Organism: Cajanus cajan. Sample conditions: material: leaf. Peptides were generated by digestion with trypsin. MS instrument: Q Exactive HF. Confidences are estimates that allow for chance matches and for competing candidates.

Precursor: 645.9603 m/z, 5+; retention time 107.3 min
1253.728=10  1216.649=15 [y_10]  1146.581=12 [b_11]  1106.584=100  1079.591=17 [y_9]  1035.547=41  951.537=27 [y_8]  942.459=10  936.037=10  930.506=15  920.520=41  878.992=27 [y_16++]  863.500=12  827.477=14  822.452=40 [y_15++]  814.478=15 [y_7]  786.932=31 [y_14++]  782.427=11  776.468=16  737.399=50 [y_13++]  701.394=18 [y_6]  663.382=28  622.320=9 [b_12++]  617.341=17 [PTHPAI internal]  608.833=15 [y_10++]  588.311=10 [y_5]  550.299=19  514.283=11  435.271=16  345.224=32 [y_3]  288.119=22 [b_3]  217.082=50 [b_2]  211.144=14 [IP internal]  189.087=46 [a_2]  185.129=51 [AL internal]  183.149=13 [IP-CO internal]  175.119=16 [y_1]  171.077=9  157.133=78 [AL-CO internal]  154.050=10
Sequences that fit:
#1 SEALEPTHPAIPILLAVGTVHQHLIQN[Deamidated]GLR: fairly confident
PTMs: deamidation on N27
Molecular formula: C145H237N41O42
Theoretical neutral mass: 3224.7670 Da
Precursor error: -0.6 ppm
Explained intensity: 63%
Bonds covered: 16 of 29
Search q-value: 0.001
Measured neutral mass: 3224.765 Da
Order not shown by the fragments: S1-E2, L4-I11, G18-V20, Q26-N27, G28-L29